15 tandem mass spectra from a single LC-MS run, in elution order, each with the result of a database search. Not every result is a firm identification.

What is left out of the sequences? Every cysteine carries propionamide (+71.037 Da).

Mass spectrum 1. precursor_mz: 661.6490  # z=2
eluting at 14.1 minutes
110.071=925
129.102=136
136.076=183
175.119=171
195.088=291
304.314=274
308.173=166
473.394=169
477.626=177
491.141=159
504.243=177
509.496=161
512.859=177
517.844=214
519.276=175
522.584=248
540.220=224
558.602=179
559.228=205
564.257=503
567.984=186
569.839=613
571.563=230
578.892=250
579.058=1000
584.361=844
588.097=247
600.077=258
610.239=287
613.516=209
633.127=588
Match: unknown
Precursor neutral mass: 1321.283 Da

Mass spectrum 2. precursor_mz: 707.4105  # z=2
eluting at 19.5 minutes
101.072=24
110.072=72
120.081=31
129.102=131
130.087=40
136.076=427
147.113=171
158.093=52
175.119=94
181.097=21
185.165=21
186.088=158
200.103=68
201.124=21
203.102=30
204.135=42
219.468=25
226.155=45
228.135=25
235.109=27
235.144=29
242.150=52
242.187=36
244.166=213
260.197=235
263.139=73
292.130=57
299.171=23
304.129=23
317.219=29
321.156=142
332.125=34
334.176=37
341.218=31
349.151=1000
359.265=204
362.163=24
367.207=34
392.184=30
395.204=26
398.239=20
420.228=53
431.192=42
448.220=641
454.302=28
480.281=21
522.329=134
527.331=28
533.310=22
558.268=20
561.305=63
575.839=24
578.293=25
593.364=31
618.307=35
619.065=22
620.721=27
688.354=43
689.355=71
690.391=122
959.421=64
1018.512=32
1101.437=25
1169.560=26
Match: none found
Precursor neutral mass: 1412.806 Da

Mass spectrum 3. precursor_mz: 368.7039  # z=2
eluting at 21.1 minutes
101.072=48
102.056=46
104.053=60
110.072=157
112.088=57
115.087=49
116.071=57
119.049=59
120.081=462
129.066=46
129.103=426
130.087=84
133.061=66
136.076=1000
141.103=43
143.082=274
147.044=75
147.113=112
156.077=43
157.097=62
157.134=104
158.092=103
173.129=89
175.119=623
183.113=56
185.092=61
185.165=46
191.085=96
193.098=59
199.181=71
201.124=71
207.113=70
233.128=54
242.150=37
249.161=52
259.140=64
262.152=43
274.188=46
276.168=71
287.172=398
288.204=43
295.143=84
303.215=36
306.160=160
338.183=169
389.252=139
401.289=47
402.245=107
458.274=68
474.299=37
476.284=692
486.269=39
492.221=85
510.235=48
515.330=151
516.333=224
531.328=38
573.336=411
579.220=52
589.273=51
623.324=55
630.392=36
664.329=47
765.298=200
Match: not identified
Precursor neutral mass: 735.393 Da

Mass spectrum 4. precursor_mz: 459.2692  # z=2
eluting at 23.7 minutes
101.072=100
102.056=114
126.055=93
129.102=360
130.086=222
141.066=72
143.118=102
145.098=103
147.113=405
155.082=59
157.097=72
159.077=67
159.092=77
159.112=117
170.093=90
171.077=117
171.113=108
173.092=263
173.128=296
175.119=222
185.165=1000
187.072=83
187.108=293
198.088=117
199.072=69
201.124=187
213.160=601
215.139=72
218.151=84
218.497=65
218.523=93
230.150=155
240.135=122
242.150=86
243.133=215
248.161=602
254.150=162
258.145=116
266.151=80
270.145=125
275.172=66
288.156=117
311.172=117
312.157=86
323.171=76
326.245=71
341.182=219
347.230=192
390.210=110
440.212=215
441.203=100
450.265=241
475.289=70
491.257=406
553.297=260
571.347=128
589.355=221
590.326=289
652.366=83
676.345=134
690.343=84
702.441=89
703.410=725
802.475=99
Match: QSLELVTK 0.95
Molecular formula: C40H72N10O14; Theoretical neutral mass: 916.5229 Da; Explained intensity: 33%; Precursor neutral mass: 916.524 Da
Fragment assignments:
y2	248.16
y1	147.11
y1-H2O	129.10
b5-H2O	553.30
precursor-H2O++	450.27
y1-NH3	130.09
y5	589.36
b4-H2O	440.21
y3	347.23
y2-H2O	230.15
y5-H2O	571.35
b3-H2O	311.17
b2-H2O	198.09
imm E	102.06
b4-NH3	441.20
a1	101.07
y6	702.44
b3-NH3	312.16
b6-H2O	652.37
b2-NH3	199.07
Looks chimeric with: IVLVTGASR (2+, m/z 458.28): y1 175.12, b2 213.16, b3 326.25, y4 390.21, y5 491.26, y6 590.33, y7 703.41, y8 802.48

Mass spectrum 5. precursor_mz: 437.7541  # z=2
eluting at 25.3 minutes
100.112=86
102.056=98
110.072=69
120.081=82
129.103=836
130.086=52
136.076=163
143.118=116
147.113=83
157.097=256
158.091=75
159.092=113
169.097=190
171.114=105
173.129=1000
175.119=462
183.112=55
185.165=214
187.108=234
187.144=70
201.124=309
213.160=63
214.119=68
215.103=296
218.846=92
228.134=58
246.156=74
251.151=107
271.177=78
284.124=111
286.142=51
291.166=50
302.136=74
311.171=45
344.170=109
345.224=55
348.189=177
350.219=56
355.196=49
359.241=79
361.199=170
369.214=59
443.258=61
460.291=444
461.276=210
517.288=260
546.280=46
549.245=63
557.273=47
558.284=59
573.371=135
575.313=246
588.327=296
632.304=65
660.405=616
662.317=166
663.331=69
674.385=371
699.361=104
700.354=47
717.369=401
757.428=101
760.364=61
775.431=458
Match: VDSITALR 0.95
Molecular formula: C37H67N11O13; Theoretical neutral mass: 873.4920 Da; Explained intensity: 30%; Precursor neutral mass: 873.494 Da
Fragment assignments:
y6	660.41
y1	175.12
y7	775.43
y4	460.29
b2	215.10
a2	187.11
y5	573.37
b3-H2O	284.12
y7-H2O	757.43
y3	359.24
y2-NH3	271.18
y1-NH3	158.09
b3	302.14
y4-NH3	443.26
Looks chimeric with: GVEAGVWR (2+, m/z 437.23): b2 157.10, b3 286.14, y2 361.20, y4 517.29, y5 588.33, y6 717.37

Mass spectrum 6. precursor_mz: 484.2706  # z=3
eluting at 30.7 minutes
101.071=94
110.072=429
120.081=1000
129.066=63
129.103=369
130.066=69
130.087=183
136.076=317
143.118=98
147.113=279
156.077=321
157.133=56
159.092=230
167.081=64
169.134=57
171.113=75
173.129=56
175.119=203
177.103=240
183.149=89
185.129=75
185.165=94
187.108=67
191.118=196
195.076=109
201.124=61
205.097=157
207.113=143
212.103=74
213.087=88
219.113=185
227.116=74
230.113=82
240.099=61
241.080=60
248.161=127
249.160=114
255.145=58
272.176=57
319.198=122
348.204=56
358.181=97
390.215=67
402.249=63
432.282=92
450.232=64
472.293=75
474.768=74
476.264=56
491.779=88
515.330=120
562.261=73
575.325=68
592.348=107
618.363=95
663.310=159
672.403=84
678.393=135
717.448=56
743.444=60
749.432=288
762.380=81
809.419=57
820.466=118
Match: not identified
Precursor neutral mass: 1449.790 Da

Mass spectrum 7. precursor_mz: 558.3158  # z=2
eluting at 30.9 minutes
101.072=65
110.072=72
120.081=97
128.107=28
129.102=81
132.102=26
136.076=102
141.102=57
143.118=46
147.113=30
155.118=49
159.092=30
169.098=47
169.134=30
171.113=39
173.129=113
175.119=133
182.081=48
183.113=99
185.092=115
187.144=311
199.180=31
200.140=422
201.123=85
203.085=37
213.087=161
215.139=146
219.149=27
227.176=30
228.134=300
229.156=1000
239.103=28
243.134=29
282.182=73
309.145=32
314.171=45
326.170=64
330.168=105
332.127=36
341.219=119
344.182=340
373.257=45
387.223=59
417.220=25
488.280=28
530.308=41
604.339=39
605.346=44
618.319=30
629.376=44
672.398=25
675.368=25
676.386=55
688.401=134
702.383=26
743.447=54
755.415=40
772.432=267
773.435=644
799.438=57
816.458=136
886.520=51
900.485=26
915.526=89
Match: unidentified
Precursor neutral mass: 1114.617 Da

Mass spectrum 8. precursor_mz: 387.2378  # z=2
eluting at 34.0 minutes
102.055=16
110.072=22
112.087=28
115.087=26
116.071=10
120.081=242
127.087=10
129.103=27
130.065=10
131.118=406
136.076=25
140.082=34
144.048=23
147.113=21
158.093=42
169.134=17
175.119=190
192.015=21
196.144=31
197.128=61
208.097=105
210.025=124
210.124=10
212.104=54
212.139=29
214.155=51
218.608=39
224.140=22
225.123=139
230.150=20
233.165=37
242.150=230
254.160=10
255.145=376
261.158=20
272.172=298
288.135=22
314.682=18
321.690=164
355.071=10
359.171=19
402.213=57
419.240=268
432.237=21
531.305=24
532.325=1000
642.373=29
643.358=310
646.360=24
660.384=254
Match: AVALFPR 0.50; anything else 0.50
Precursor neutral mass: 772.461 Da
Fragment assignments:
y4	532.33
y2-NH3	255.15
y2	272.17
y3	419.24
imm F	120.08
b3	242.15
y1	175.12
y3-NH3	402.21
a3	214.16
y1-NH3	158.09
int(LF-CO)	233.17
imm R-NH3	112.09
b3-H2O	224.14
int(LF)	261.16
y2-H2O	254.16

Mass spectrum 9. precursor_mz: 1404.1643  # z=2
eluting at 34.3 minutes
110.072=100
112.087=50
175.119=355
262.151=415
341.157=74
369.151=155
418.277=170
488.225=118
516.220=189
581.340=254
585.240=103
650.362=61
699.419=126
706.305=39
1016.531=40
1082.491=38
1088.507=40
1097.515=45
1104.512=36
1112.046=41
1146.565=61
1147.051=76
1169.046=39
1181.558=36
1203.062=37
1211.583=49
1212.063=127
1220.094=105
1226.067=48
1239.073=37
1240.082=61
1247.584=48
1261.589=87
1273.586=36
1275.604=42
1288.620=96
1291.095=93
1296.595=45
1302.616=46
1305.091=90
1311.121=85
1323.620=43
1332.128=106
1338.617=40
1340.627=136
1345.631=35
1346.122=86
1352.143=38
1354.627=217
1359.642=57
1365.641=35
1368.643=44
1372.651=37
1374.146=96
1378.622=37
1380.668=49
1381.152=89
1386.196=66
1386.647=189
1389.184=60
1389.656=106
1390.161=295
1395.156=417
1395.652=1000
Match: unidentified
Precursor neutral mass: 2806.314 Da

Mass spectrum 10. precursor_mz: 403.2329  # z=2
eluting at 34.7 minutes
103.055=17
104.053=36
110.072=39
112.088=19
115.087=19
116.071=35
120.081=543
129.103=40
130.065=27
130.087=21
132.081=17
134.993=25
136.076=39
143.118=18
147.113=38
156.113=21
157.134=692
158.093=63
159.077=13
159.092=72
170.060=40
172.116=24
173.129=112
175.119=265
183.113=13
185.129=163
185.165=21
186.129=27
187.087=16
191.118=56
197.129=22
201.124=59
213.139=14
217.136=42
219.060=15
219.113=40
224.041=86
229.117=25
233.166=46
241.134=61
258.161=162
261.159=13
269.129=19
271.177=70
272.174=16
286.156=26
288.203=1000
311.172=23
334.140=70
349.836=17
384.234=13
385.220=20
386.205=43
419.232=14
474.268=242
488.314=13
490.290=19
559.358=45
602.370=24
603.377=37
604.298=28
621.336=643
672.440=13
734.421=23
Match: ALFADLR 0.75; anything else 0.25
Precursor neutral mass: 804.451 Da
Fragment assignments:
y2	288.20
a2	157.13
y5	621.34
imm F	120.08
y1	175.12
y4	474.27
b2	185.13
y2-NH3	271.18
int(FAD)	334.14
y1-NH3	158.09
int(DL-CO)	201.12
int(FA-CO)	191.12
int(LF-CO)	233.17
y3-NH3	386.21
int(FA)	219.11
int(DL)	229.12
y6	734.42
y5++	311.17
b4-H2O	385.22
imm R-NH3	112.09
int(LF)	261.16

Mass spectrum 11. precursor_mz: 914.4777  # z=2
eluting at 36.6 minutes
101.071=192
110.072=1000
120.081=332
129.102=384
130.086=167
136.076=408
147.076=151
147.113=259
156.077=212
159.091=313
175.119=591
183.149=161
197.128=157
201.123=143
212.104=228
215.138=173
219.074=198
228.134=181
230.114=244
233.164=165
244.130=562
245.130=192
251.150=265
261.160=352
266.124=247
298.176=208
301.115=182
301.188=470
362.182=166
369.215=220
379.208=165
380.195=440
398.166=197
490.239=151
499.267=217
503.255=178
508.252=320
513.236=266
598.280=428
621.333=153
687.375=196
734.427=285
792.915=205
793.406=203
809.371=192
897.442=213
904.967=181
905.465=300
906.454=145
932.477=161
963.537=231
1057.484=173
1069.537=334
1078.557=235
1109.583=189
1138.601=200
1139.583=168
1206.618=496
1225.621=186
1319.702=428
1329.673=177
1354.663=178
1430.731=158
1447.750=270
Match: unknown
Precursor neutral mass: 1826.941 Da

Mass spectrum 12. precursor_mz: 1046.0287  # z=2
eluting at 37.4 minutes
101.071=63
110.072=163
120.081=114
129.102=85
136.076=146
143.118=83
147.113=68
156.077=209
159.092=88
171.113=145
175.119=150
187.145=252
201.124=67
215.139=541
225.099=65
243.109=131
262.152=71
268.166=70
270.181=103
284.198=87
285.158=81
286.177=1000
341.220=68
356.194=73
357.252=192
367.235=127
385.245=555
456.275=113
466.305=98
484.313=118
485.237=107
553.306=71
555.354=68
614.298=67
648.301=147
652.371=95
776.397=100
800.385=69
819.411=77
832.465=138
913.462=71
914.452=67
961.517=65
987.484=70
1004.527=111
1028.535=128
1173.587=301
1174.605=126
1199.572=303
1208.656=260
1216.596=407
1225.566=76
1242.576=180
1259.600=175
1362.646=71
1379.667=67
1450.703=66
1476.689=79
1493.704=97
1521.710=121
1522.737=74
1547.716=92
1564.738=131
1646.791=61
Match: not identified
Precursor neutral mass: 2090.043 Da

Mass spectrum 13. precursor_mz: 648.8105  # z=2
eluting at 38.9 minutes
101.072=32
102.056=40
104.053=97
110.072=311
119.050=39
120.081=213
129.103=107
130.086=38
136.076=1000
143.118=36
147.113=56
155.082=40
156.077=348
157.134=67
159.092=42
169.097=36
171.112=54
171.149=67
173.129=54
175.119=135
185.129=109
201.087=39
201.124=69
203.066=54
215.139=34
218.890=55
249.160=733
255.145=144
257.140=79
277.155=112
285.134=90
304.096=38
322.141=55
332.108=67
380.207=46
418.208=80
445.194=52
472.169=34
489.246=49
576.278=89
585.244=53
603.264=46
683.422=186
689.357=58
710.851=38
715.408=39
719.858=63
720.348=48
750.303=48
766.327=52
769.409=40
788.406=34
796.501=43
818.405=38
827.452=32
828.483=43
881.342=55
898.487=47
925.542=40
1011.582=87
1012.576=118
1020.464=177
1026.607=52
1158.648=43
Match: none found
Precursor neutral mass: 1295.606 Da

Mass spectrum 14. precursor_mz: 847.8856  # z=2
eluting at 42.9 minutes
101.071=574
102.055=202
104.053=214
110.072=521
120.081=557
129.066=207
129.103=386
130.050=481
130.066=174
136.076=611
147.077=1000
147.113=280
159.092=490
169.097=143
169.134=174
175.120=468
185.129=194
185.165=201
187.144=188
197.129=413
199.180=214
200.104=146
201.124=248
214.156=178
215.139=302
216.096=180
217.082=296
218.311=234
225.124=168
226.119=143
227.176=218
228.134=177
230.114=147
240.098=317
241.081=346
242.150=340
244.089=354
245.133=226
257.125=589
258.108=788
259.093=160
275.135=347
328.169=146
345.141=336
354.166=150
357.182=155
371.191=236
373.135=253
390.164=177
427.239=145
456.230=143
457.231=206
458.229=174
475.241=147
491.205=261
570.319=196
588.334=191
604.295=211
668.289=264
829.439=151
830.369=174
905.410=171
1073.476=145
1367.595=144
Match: QLEEQGYGWLTDQQ 0.98
Molecular formula: C74H107N19O27; Theoretical neutral mass: 1693.7584 Da; Explained intensity: 47%; Precursor neutral mass: 1693.757 Da
Fragment assignments:
y1	147.08
y2-NH3	258.11
imm Y	136.08
y2-H2O	257.13
a1	101.07
imm W	159.09
y1-NH3	130.05
y2	275.14
b2	242.15
int(TDQ)	345.14
b6-NH3	668.29
y4	491.21
y3-NH3	373.14
b3	371.19
y5	604.30
y1-H2O	129.07
imm E	102.06
a2	214.16
y3	390.16
b7-H2O	830.37
b8	905.41
b2-NH3	225.12
b3-NH3	354.17
b9-H2O	1073.48

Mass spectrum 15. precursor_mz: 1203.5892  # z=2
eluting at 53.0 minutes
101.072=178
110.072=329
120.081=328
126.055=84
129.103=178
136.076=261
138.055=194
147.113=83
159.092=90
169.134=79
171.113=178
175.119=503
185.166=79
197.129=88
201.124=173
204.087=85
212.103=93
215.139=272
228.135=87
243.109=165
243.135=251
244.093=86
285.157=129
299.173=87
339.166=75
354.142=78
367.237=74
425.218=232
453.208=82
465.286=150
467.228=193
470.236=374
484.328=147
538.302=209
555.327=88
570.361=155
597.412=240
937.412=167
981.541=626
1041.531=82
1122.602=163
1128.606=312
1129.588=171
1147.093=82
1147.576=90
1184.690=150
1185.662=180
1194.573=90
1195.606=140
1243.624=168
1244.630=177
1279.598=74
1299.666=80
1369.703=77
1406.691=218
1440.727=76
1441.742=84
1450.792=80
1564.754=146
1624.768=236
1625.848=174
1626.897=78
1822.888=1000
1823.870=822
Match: unassigned
Precursor neutral mass: 2405.164 Da

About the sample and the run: The proteins underwent trypsin digestion. Mass spectrometer: Q Exactive.